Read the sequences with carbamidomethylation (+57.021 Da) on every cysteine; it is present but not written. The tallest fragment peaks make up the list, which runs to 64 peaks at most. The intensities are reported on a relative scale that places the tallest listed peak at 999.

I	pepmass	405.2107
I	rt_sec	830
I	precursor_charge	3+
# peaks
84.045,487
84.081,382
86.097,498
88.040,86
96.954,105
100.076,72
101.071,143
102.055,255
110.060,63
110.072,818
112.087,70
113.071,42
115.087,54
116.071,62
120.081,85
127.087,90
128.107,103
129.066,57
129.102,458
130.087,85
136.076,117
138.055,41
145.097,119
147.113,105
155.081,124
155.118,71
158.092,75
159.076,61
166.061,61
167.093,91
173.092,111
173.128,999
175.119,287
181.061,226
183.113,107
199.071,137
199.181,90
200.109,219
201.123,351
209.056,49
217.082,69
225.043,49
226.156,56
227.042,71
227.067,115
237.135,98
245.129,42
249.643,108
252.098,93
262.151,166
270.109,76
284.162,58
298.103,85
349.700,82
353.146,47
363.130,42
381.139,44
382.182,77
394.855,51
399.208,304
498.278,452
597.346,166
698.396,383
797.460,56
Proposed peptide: EDATVTVVHSR (99%)
Mods: none
Calculated monoisotopic mass: 1212.6099 Da
Matched intensity: 43%
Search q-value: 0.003
Order taken from the database: E1-T4
Fragment matches: 175.119 (y1), 262.151 (y2), 399.208 (y3), 200.109 (y3²⁺), 498.278 (y4), 249.643 (y4²⁺), 597.346 (y5), 698.396 (y6), 349.700 (y6²⁺), 797.460 (y7), 158.092 (y1-NH3), 382.182 (y3-NH3), 227.067 (b2-H2O), 298.103 (b3-H2O), 102.055 (a1), 217.082 (a2), 84.045 (Imm-E-H2O), 88.040 (Imm-D), 110.072 (Imm-H), 112.087 (Imm-R-NH3)

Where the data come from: Digestion enzyme: trypsin. Tandem mass spectra were obtained by HCD.